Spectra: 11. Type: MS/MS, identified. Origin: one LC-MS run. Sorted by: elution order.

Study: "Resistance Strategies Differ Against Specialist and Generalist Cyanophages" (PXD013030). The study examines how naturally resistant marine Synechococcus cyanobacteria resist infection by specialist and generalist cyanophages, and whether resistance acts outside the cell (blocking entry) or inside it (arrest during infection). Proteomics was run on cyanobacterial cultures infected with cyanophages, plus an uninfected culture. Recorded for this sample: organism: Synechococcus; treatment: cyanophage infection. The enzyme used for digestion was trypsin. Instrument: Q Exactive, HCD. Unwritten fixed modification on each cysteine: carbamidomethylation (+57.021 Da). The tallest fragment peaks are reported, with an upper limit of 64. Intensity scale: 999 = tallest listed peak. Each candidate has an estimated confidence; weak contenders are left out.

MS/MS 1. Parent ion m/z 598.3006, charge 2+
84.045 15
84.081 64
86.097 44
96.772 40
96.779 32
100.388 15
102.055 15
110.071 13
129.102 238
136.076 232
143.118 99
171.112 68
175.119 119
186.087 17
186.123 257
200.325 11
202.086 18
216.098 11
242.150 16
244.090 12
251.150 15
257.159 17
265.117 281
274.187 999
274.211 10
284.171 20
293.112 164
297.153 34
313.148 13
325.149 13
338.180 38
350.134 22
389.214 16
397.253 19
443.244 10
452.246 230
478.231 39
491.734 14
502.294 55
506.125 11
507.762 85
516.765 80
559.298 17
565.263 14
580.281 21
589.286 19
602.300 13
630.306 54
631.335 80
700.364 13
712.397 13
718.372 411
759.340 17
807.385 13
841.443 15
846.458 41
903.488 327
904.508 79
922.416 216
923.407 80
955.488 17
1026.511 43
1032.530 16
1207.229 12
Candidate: YEGKSELDVR, 0.99
Modified residues: none
Peak assignments: 84.045 -> immonium E-H2O, 84.081 -> immonium K-NH3, 86.097 -> immonium L/I, 102.055 -> immonium E, 136.076 -> immonium Y, 175.119 -> y1, 186.123 -> int(GK), 257.159 -> y2-NH3, 265.117 -> a2, 274.187 -> y2, 293.112 -> b2, 350.134 -> b3, 389.214 -> y3, 443.244 -> y8-H2O++, 452.246 -> y8++, 478.231 -> b4, 502.294 -> y4, 507.762 -> y9-H2O++, 516.765 -> y9++, 565.263 -> b5, 589.286 -> precursor-H2O++, 631.335 -> y5, 700.364 -> y6-H2O, 718.372 -> y6, 807.385 -> b7, 846.458 -> y7, 903.488 -> y8, 922.416 -> b8, 1032.530 -> y9

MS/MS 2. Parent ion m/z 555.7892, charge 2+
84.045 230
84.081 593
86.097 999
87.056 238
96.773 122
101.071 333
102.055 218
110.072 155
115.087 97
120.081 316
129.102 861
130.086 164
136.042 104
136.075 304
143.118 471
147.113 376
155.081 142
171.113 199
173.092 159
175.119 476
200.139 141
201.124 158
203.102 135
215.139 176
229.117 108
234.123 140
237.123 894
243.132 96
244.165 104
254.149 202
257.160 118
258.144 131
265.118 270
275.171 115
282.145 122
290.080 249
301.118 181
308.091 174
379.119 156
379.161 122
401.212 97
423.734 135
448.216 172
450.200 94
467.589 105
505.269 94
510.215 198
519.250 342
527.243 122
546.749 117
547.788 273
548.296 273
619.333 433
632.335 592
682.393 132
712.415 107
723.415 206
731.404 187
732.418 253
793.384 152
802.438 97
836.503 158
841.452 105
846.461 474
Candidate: TYNLAMNRK, 0.99
Modified residues: none
Peak assignments: 84.081 -> immonium K-NH3, 86.097 -> immonium L/I, 87.056 -> immonium N, 129.102 -> y1-H2O, 130.086 -> y1-NH3, 136.075 -> immonium Y, 147.113 -> y1, 237.123 -> a2, 265.118 -> b2, 379.161 -> b3, 423.734 -> y7++, 505.269 -> y8++, 548.296 -> y4, 619.333 -> y5, 732.418 -> y6, 846.461 -> y7

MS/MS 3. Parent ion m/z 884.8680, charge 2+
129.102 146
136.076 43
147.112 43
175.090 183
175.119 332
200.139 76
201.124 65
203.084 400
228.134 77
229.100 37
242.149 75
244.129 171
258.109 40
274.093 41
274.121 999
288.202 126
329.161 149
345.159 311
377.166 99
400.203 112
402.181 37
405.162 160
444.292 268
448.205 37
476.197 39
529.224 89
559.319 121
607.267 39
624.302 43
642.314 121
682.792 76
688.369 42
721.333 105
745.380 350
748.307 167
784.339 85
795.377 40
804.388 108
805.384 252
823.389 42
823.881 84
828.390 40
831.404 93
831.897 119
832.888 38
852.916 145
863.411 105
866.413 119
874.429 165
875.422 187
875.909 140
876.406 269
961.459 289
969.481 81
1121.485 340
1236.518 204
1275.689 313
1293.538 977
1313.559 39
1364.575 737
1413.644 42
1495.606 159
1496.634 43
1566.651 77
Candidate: MAAMAGDCSEGEDGVIR, 0.99
Modified residues: only the fixed ones
Peak assignments: 175.090 -> a2, 175.119 -> y1, 203.084 -> b2, 274.121 -> b3, 288.202 -> y2, 345.159 -> int(AAMA), 377.166 -> a4, 405.162 -> b4, 444.292 -> y4, 448.205 -> a5, 476.197 -> b5, 559.319 -> y5, 682.792 -> y13++, 688.369 -> y6, 745.380 -> y7, 748.307 -> y14++, 874.429 -> y8, 961.459 -> y9, 1121.485 -> y10, 1236.518 -> y11, 1293.538 -> y12, 1364.575 -> y13, 1495.606 -> y14, 1566.651 -> y15

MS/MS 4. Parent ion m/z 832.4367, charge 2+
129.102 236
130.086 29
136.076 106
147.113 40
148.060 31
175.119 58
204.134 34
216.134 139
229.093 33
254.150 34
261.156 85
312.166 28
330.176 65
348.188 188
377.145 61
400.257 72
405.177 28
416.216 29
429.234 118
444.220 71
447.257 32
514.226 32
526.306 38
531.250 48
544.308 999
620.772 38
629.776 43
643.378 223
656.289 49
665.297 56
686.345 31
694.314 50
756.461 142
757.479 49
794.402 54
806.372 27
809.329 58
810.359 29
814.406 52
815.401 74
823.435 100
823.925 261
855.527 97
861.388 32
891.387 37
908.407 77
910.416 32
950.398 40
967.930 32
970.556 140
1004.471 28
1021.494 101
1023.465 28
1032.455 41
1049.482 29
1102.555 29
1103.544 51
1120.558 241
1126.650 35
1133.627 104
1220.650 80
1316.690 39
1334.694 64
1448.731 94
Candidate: SKNNSYDVIVPVSGGK, 0.99
Modified residues: none
Peak assignments: 129.102 -> y1-H2O, 130.086 -> y1-NH3, 136.076 -> immonium Y, 147.113 -> y1, 204.134 -> y2, 216.134 -> b2, 229.093 -> int(NN), 261.156 -> y3, 312.166 -> b3-H2O, 330.176 -> b3, 348.188 -> y4, 444.220 -> b4, 447.257 -> y5, 514.226 -> b5-NH3, 531.250 -> b5, 544.308 -> y6, 643.378 -> y7, 694.314 -> b6, 756.461 -> y8, 823.435 -> precursor-H2O++, 823.925 -> precursor-NH3++, 855.527 -> y9, 891.387 -> b8-NH3, 908.407 -> b8, 970.556 -> y10, 1004.471 -> b9-NH3, 1021.494 -> b9, 1102.555 -> b10-H2O, 1103.544 -> b10-NH3, 1120.558 -> b10, 1133.627 -> y11, 1220.650 -> y12, 1316.690 -> b12, 1334.694 -> y13, 1448.731 -> y14

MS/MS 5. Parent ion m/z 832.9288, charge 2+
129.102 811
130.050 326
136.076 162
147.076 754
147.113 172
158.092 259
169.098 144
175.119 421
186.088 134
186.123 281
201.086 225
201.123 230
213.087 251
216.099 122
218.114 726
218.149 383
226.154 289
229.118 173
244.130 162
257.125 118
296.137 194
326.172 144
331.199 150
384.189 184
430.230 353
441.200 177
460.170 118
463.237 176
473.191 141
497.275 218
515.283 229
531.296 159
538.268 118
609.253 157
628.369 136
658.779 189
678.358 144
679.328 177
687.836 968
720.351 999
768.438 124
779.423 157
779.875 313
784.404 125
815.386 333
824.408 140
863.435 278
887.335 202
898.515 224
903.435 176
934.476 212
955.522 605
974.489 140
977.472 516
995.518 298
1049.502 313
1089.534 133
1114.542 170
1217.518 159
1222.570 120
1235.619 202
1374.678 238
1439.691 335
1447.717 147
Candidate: PKPDIHPTWYPDAK, 0.99
Modified residues: none
Peak assignments: 129.102 -> y1-H2O, 136.076 -> immonium Y, 147.113 -> y1, 201.123 -> y2-NH3, 218.149 -> y2, 226.154 -> b2, 326.172 -> int(PDI), 430.230 -> y4, 720.351 -> y12++, 784.404 -> y13++, 824.408 -> precursor-NH3++, 977.472 -> y8, 1114.542 -> y9, 1235.619 -> b10, 1439.691 -> y12, 1447.717 -> b12

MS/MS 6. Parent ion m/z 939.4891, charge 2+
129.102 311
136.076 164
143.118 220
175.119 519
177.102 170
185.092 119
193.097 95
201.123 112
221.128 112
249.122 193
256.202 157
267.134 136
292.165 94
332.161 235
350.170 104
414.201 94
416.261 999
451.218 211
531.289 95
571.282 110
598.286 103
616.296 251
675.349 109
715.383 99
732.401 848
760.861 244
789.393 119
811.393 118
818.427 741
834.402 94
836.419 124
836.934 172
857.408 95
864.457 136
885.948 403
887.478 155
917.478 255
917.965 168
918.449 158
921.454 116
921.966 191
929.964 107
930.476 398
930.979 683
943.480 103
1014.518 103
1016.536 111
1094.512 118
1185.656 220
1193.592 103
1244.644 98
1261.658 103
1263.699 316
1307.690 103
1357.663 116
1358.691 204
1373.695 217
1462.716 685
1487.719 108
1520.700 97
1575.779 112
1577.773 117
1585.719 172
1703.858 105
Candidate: LEGDRQTTLGYIDQLR, 0.99
Modified residues: none
Peak assignments: 136.076 -> immonium Y, 175.119 -> y1, 416.261 -> y3, 451.218 -> b8++, 531.289 -> y4, 571.282 -> b5, 732.401 -> y12++, 818.427 -> y14++, 864.457 -> y7, 930.476 -> precursor-H2O++, 930.979 -> precursor-NH3++, 1014.518 -> b9, 1307.690 -> y11, 1462.716 -> b13, 1703.858 -> b15

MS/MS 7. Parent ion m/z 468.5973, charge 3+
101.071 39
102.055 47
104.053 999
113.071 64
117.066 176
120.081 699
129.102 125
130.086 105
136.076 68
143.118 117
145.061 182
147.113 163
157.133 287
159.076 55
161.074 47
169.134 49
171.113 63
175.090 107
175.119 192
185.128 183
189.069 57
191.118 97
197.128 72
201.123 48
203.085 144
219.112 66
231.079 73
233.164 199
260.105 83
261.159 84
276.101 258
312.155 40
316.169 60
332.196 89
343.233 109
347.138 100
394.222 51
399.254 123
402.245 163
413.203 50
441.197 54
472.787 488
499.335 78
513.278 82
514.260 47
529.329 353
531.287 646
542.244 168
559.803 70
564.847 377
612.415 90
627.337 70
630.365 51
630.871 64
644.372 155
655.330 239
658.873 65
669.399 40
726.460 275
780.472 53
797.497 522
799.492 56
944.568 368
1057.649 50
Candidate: SGMALFANLRPVK, 0.99
Modified residues: none
Peak assignments: 104.053 -> immonium M, 117.066 -> a2, 120.081 -> immonium F, 129.102 -> y1-H2O, 130.086 -> y1-NH3, 145.061 -> b2, 147.113 -> y1, 157.133 -> int(AL-CO), 161.074 -> int(GM-CO), 169.134 -> int(PV-CO), 175.090 -> int(MA-CO), 185.128 -> int(AL), 189.069 -> int(GM), 191.118 -> int(FA-CO), 197.128 -> int(PV), 203.085 -> int(MA), 219.112 -> int(FA), 233.164 -> int(LF-CO), 260.105 -> int(GMA), 261.159 -> int(LF), 276.101 -> b3, 316.169 -> int(MAL), 332.196 -> int(ALF), 343.233 -> y3, 347.138 -> b4, 399.254 -> y7++, 472.787 -> y8++, 499.335 -> y4, 529.329 -> y9++, 564.847 -> y10++, 612.415 -> y5, 630.365 -> y11++, 630.871 -> y11++ iso1, 658.873 -> y12++, 726.460 -> y6, 780.472 -> y7-NH3, 797.497 -> y7, 944.568 -> y8, 1057.649 -> y9

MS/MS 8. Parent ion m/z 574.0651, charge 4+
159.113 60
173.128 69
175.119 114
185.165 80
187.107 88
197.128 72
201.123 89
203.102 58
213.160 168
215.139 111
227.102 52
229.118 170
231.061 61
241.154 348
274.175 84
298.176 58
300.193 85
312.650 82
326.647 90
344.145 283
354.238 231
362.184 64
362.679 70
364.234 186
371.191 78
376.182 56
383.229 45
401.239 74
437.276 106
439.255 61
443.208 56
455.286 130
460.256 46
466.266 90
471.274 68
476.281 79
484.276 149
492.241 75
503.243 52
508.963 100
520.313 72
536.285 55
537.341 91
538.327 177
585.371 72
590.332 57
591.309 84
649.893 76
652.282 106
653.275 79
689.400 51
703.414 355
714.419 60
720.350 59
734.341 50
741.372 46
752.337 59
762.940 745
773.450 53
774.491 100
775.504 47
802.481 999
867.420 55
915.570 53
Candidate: QGLSM(ox)HVPEELRLPTLTTVR, 0.90
Modified residues: oxidation on M5
Peak assignments: 175.119 -> y1, 326.647 -> b6-H2O++, 376.182 -> b7-H2O++, 476.281 -> y4, 508.963 -> y13+++, 520.313 -> y9-NH3++, 585.371 -> y10++, 649.893 -> y11++, 652.282 -> b6-H2O, 653.275 -> b6-NH3, 714.419 -> y12++, 752.337 -> b7-NH3, 762.940 -> y13++

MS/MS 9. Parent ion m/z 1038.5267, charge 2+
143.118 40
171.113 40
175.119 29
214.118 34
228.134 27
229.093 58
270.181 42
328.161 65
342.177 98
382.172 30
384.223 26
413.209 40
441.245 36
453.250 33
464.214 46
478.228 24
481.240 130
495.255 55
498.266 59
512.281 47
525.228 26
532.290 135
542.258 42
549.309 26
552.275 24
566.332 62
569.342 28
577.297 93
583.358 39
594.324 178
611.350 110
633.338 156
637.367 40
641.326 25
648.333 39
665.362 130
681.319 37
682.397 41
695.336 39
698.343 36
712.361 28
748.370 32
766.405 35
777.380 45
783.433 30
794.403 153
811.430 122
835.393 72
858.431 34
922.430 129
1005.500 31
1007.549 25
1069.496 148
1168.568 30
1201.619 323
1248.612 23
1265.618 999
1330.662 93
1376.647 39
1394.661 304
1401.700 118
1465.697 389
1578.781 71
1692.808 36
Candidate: GIVNNLAEPVFSSDTPM(ox)IR, 0.99
Modified residues: oxidation on M17
Peak assignments: 143.118 -> a2, 171.113 -> b2, 175.119 -> y1, 214.118 -> int(VN), 228.134 -> int(NL), 229.093 -> int(NN), 270.181 -> b3, 328.161 -> int(VNN), 342.177 -> int(NNL), 384.223 -> b4, 441.245 -> int(IVNN), 481.240 -> b5-NH3, 498.266 -> b5, 532.290 -> y4, 569.342 -> y5-CH4SO, 583.358 -> a6, 594.324 -> b6-NH3, 611.350 -> b6, 633.338 -> y5, 665.362 -> b7-NH3, 748.370 -> y6, 783.433 -> a8, 794.403 -> b8-NH3, 811.430 -> b8, 835.393 -> y7, 858.431 -> y8-CH4SO, 922.430 -> y8, 1005.500 -> y9-CH4SO, 1007.549 -> b10, 1069.496 -> y9, 1168.568 -> y10, 1201.619 -> y11-CH4SO, 1265.618 -> y11, 1330.662 -> y12-CH4SO, 1376.647 -> y12-H2O, 1394.661 -> y12, 1401.700 -> y13-CH4SO, 1465.697 -> y13, 1578.781 -> y14

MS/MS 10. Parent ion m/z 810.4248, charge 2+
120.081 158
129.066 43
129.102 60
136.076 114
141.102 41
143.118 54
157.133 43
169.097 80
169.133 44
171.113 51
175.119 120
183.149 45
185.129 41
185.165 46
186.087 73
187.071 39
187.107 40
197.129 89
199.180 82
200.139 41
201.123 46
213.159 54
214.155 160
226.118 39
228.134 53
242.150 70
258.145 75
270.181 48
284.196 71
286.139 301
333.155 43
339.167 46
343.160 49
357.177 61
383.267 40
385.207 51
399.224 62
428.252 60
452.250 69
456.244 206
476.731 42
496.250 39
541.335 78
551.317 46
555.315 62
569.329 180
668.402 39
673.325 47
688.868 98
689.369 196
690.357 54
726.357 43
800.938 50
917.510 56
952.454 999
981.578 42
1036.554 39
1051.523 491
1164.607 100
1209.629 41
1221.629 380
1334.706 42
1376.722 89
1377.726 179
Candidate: ADVLGIVPEMVSYAR, 0.99
Modified residues: none
Peak assignments: 136.076 -> immonium Y, 143.118 -> int(LG-CO), 169.097 -> int(VS-H2O), 169.133 -> int(VP-CO), 171.113 -> int(LG), 175.119 -> y1, 185.165 -> int(VL-CO), 187.071 -> b2, 187.107 -> int(VS), 197.129 -> int(VP), 213.159 -> int(VL), 258.145 -> a3, 270.181 -> int(VLG), 284.196 -> int(LGI), 286.139 -> b3, 383.267 -> int(VLGI), 385.207 -> int(DVLG), 399.224 -> b4, 428.252 -> a5, 456.244 -> b5, 476.731 -> y8++, 496.250 -> y4, 541.335 -> a6, 551.317 -> b6-H2O, 569.329 -> b6, 668.402 -> b7, 726.357 -> y6, 952.454 -> y8, 1051.523 -> y9, 1164.607 -> y10, 1221.629 -> y11, 1334.706 -> y12

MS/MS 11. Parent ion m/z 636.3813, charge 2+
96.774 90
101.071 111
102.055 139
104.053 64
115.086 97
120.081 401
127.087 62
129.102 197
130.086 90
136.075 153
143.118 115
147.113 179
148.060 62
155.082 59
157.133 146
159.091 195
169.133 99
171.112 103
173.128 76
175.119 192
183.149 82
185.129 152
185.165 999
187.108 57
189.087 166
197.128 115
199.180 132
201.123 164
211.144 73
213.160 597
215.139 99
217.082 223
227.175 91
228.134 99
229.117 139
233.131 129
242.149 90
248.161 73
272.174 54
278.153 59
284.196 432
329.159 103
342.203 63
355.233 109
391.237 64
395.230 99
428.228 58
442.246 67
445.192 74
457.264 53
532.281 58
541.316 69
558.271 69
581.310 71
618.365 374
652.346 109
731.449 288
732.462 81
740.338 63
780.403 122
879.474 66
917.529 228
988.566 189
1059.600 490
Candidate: VIAAWIGGLLMK, 0.99
Modified residues: none
Peak assignments: 104.053 -> immonium M, 129.102 -> y1-H2O, 130.086 -> y1-NH3, 143.118 -> int(IG-CO), 147.113 -> y1, 157.133 -> int(IA-CO), 159.091 -> immonium W, 171.112 -> int(IG), 185.129 -> int(IA), 185.165 -> a2, 199.180 -> int(LL-CO), 213.160 -> b2, 227.175 -> int(LL), 228.134 -> int(IGG), 278.153 -> y2, 284.196 -> b3, 329.159 -> int(AAW), 355.233 -> b4, 391.237 -> y3, 428.228 -> int(AWIG), 442.246 -> int(IAAW), 541.316 -> b5, 618.365 -> y6, 731.449 -> y7, 917.529 -> y8, 988.566 -> y9, 1059.600 -> y10